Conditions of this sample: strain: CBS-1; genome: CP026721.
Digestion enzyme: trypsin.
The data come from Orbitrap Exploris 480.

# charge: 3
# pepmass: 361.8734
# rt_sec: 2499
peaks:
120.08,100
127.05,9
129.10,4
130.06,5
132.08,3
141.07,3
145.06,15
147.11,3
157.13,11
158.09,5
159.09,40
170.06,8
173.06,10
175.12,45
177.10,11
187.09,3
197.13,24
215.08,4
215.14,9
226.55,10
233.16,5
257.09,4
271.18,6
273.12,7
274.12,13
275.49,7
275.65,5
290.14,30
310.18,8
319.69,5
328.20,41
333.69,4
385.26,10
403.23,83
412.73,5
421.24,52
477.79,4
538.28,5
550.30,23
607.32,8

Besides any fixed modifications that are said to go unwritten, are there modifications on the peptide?
Negative.

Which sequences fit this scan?
ELWNRPLR, confident, 99%

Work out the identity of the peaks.
mz,ion
421.24,y6++
175.12,y1
328.20,y5++
159.09,Imm-W
385.26,y3
215.14,a2
271.18,y4++
158.09,y1-NH3
319.69,y5-NH3++
412.73,y6-NH3++
477.79,y7++

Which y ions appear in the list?
y1, y3, y4, y5, y6 and y7.

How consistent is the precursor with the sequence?
Theory gives m/z 361.8734; the error is then -0.1 ppm.

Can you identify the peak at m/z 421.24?
The peak at m/z 421.24 is assigned to y6++, which represents the last 6 residues (WNRPLR), charge 2+.